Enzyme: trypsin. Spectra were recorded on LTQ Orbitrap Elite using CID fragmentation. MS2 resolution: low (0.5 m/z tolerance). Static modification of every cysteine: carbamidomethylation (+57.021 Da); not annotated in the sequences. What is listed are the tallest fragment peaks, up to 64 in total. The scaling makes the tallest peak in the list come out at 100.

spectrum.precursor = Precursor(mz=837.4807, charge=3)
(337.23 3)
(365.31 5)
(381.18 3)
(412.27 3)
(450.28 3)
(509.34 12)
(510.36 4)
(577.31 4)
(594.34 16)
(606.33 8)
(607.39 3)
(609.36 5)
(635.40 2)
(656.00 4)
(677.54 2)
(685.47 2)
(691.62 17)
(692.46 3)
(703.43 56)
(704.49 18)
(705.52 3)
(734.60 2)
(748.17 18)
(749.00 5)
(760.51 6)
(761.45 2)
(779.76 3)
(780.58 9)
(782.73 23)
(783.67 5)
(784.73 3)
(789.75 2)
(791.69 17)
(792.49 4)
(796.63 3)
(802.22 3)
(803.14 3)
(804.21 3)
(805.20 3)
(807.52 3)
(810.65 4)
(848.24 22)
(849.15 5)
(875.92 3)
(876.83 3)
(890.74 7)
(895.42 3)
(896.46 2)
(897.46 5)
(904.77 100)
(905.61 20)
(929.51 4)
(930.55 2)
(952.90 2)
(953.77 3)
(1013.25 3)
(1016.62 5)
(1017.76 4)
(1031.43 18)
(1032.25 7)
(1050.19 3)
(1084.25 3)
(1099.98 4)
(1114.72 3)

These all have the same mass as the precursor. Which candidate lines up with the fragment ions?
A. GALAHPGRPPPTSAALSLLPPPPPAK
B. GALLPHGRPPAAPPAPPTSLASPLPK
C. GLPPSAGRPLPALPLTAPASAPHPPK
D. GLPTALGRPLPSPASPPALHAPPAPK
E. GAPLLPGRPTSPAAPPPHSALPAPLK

A, peptide GALAHPGRPPPTSAALSLLPPPPPAK. b and y ions matched in the spectrum: 22 for A, 2 for B, 7 for C, 5 for D and 5 for E.

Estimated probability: 0.99
Peaks accounted for: y4+ 412.27; y5+ 509.34; y6+ 606.33; y7+ 703.43; y9+ 929.51; y10+ 1016.62; y21++ 1031.43; b5+ 450.28; b8+ 760.51; b15++ 691.62; b16++ 748.17; b17++ 791.69; b18++ 848.24; b19++ 904.77; b22++ 1050.19; y7-H2O+ 685.47; y5+ 13C 510.36; y6+ 13C 607.39; y7+ 13C 704.49; b8+ 13C 761.45; y9+ 13C 930.55